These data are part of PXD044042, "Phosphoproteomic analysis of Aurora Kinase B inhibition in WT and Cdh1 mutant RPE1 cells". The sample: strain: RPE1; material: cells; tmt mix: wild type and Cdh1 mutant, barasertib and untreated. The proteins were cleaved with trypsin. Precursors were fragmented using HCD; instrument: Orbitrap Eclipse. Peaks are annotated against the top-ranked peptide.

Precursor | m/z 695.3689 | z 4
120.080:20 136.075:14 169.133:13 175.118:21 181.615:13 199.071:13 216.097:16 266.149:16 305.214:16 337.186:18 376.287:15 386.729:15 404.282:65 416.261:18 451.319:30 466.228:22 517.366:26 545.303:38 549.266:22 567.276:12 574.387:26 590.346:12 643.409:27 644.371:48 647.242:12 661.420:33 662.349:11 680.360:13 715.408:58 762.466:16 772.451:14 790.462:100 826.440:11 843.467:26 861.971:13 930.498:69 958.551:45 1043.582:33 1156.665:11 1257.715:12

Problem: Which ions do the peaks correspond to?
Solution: {"y(1)": 175.118, "y(3)": 416.261, "y(4)": 545.303, "y(5)": 644.371, "y(6)": 715.408, "y(7)": 843.467, "y(8)": 930.498, "y(9)": 1043.582, "y(10)": 1156.665, "y(11)": 1257.715, "b(1)": 404.282, "b(2)": 517.366, "b(3)": 574.387, "b(4)": 661.420, "b(5)": 790.462, "b(7)": 958.551, "y(7)-NH3": 826.440, "y(16)-H3PO4++": 861.971, "b(4)-H2O": 643.409, "b(5)-H2O": 772.451, "a(1)": 376.287, "a(5)": 762.466, "internal SQ": 216.097, "internal PAP": 266.149, "intact tag": 305.214}

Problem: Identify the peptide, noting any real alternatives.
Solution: (tmtpro)-VLGSEPAPVS(ph)AETLLSQAVEQLR, probability 0.95

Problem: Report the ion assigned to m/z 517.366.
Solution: What appears at m/z 517.366 is b(2), namely the first 2 residues (VL), charge 1+.

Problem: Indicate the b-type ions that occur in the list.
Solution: b1, b2, b3, b4, b5 and b7.

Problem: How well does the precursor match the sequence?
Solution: We calculate m/z 695.3707, so the error is -2.6 ppm.

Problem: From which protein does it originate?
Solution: Pleckstrin homology domain-containing family O member 2 (PLEKHO2, Q8TD55), residues 430 to 452.